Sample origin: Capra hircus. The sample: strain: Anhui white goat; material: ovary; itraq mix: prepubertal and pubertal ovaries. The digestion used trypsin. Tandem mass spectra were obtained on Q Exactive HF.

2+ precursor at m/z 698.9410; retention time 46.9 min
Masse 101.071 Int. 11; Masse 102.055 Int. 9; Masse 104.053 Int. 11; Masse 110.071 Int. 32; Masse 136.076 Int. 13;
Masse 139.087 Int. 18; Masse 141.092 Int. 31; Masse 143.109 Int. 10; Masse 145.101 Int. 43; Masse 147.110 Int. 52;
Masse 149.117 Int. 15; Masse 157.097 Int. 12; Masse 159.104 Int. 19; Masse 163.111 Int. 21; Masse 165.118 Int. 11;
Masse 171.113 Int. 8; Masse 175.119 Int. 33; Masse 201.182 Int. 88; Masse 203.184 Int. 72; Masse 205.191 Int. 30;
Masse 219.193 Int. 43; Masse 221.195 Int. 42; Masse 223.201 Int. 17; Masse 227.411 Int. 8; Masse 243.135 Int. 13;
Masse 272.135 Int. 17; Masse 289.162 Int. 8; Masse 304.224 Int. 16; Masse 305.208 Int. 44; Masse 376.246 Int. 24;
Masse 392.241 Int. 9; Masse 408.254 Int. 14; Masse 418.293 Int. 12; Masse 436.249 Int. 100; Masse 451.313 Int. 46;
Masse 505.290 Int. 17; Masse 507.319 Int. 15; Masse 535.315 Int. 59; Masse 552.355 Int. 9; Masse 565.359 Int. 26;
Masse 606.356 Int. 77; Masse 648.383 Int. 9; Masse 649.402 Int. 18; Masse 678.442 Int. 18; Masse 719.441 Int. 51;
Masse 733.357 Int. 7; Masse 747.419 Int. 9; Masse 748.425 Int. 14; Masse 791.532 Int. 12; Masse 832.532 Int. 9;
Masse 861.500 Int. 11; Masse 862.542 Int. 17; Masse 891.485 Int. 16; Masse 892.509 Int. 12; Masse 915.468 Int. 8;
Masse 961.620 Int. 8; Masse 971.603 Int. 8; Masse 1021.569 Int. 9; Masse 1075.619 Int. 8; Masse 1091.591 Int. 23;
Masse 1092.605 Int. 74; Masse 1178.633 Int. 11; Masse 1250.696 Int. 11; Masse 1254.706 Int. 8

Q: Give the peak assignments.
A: y1+ = 451.313; y2+ = 565.359; y3+ = 678.442; y4+ = 791.532; y6+ = 961.620; b1+ = 436.249; b2+ = 535.315; b3+ = 606.356; b4+ = 719.441; b5+ = 832.532; a1+ = 408.254; a2+ = 507.319; imm. M = 104.053

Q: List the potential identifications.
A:
1. [iTRAQ8plex]-MVALLNK[iTRAQ8plex] (99%)

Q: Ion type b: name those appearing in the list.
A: b1, b2, b3, b4 and b5.

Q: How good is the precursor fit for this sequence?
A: Taking 698.9439 as the calculated m/z, the error equals -4.2 ppm.

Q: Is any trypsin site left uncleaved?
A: None present.

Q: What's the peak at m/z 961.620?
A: Peak m/z 961.620 -> y6+: the last 6 residues (VALLNK), charge 1+.